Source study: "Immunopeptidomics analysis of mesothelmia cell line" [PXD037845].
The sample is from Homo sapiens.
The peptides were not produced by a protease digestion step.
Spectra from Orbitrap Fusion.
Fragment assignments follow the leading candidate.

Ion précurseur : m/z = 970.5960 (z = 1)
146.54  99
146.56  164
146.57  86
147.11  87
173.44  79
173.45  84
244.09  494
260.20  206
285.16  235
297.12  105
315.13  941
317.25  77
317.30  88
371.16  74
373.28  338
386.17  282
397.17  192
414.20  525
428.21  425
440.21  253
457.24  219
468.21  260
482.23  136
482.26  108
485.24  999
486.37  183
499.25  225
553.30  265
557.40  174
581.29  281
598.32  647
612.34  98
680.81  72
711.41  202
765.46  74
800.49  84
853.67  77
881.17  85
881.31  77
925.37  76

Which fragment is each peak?
- 147.11: y1 +K
- 260.20: y2 +L
- 373.28: y3 +L
- 486.37: y4 +I
- 557.40: y5 +A
- 800.49: y7 +NE
- 285.16: b3 +AVN
- 414.20: b4 +E
- 485.24: b5 +A
- 598.32: b6 +I
- 711.41: b7 +L
- 397.17: b4-NH3
- 468.21: b5-NH3
- 581.29: b6-NH3
- 457.24: a5
- 244.09: NE internal
- 297.12: NEA-H2O internal
- 315.13: NEA internal
- 428.21: NEAI internal

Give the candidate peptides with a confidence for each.
AVNEAILLK - high

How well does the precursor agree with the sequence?
Calculation gives m/z 970.5932, hence an error of +2.9 ppm.

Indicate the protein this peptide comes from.
Fanconi anemia group C protein (FANCC, Q00597), residues 222 to 230.

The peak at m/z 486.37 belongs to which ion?
It is y4 at m/z 486.37: the last 4 residues (ILLK), charge 1+.